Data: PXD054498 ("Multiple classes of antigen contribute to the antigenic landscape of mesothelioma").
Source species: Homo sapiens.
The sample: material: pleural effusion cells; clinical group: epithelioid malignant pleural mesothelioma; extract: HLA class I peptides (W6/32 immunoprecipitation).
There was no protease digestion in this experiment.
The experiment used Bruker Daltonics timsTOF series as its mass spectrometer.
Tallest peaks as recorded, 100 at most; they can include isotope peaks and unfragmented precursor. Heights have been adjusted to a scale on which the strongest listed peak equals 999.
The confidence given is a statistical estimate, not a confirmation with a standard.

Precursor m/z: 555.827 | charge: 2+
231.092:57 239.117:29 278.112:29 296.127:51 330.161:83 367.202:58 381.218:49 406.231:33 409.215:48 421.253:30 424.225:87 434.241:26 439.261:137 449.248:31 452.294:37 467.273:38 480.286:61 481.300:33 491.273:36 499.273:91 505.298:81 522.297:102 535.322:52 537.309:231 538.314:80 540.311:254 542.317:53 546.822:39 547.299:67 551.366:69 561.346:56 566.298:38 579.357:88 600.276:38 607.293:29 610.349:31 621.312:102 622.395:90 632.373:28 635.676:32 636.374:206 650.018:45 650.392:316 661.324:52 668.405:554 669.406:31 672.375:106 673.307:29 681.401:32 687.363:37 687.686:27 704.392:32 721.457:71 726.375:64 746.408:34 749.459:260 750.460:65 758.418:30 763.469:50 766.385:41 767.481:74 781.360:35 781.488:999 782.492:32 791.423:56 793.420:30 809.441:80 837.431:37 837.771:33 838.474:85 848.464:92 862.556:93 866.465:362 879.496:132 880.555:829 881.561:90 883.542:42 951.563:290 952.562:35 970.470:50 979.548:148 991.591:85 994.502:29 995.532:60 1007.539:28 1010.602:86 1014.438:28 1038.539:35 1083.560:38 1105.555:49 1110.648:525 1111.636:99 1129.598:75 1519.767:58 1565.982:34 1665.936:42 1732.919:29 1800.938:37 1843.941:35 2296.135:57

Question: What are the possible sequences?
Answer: TEVLKTHGLL
Estimated confidence: 0.99
Could also be: none in contention

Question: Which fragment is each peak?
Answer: 231.092 [b2], 296.127 [internal-THG], 330.161 [b3], 367.202 [internal-KTH], 409.215 [internal-THGL], 421.253 [y4-H2O], 424.225 [internal-KTHG], 439.261 [y4], 480.286 [internal-LKTH], 505.298 [y9(2+)], 522.297 [y5-H2O], 540.311 [y5], 546.822 [precursor-H2O(2+)], 547.299 [precursor-NH3(2+)], 650.392 [y6-H2O], 668.405 [y6], 669.406 [y6+i], 672.375 [b6], 763.469 [y7-H2O], 781.488 [y7], 782.492 [y7+i], 791.423 [b7-H2O], 809.441 [b7], 838.474 [a8], 848.464 [b8-H2O], 862.556 [y8-H2O], 866.465 [b8], 880.555 [y8], 881.561 [y8+i], 951.563 [a9], 952.562 [a9+i], 979.548 [b9], 991.591 [y9-H2O], 1110.648 [precursor], 1111.636 [precursor+i]

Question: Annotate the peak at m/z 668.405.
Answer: The signal at m/z 668.405 is annotated y6: the last 6 residues (KTHGLL), charge 1+.